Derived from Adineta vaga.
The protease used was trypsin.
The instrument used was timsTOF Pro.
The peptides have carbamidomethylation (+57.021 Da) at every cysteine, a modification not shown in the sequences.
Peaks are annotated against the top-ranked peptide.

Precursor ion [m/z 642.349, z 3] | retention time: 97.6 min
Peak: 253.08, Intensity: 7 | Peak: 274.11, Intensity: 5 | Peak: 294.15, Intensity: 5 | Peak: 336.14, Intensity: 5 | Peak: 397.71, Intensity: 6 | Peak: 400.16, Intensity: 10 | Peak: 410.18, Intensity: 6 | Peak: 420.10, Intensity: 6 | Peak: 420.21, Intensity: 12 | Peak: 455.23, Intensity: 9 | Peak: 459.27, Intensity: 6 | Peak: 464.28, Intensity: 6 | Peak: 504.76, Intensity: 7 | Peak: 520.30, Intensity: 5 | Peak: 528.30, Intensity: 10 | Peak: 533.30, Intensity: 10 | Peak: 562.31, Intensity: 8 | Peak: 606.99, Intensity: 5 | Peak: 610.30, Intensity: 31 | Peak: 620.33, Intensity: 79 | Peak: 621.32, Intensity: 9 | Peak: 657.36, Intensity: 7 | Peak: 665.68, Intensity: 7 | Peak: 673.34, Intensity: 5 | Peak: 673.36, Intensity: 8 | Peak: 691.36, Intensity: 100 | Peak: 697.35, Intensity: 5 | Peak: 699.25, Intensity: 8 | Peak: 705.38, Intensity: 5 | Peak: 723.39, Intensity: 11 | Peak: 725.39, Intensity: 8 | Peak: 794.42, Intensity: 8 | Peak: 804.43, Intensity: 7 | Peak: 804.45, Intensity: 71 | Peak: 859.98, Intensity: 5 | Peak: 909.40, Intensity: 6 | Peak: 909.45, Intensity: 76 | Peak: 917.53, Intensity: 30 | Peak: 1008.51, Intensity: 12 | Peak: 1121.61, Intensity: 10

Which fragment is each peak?
420.21 (y4), 533.30 (y5 +L), 620.33 (y6 +S), 691.36 (y7 +A), 804.45 (y8 +L), 917.53 (y9 +L), 459.27 (y9++), 400.16 (b3 +DHF), 610.30 (b5 +PL), 723.39 (b6 +L), 794.42 (b7 +A), 397.71 (b7++), 909.45 (b8 +D), 455.23 (b8++), 1008.51 (b9 +V), 504.76 (b9++), 1121.61 (b10 +L), 673.36 (y7-H2O), 705.38 (b6-H2O), 274.11 (int DAS)

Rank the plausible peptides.
  DHFPLLADVLLASLDASK (very strong, 99%)